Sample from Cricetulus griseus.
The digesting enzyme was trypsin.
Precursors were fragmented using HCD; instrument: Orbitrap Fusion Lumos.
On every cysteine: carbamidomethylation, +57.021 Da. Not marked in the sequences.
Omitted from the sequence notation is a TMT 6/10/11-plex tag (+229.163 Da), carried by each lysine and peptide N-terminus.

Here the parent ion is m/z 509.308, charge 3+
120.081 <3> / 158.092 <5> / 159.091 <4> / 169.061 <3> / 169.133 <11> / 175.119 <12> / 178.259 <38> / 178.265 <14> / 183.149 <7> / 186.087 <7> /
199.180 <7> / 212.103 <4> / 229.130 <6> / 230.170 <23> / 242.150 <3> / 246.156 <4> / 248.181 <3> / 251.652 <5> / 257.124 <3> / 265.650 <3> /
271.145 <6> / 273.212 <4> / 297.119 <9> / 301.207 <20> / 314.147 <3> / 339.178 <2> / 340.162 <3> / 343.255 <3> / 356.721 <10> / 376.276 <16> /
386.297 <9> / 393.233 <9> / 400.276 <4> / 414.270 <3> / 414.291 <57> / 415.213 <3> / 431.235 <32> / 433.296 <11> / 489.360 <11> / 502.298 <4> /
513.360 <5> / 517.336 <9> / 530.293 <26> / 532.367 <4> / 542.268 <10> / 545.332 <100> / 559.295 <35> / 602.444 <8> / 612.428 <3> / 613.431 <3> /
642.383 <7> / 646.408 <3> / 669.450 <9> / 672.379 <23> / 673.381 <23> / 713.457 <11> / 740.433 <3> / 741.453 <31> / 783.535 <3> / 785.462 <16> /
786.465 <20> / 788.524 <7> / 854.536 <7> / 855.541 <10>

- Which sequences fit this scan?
  ALMPVLLQGQAR
Reliability: almost certain, 99%

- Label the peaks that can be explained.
  175.119 [y1+], 246.156 [y2+], 431.235 [y4+], 559.295 [y5+], 672.379 [y6+], 785.462 [y7+], 393.233 [y7++], 301.207 [b1+], 414.291 [b2+], 545.332 [b3+], 642.383 [b4+], 741.453 [b5+], 854.536 [b6+], 158.092 [y1-NH3+], 229.130 [y2-NH3+], 542.268 [y5-NH3+], 273.212 [a1+], 386.297 [a2+], 517.336 [a3+], 713.457 [a5+], 186.087 [int. QG], 242.150 [int. LQ], 257.124 [int. GQA], 314.147 [int. QGQ], 230.170 [whole tag]
Likely interfering peptide: IGIVGLPNVGK (3+), giving 376.276 [y1+], 400.276 [b2+], 433.296 [y2+], 513.360 [b3+], 532.367 [y3+], 612.428 [b4+], 646.408 [y4+], 669.450 [b5+]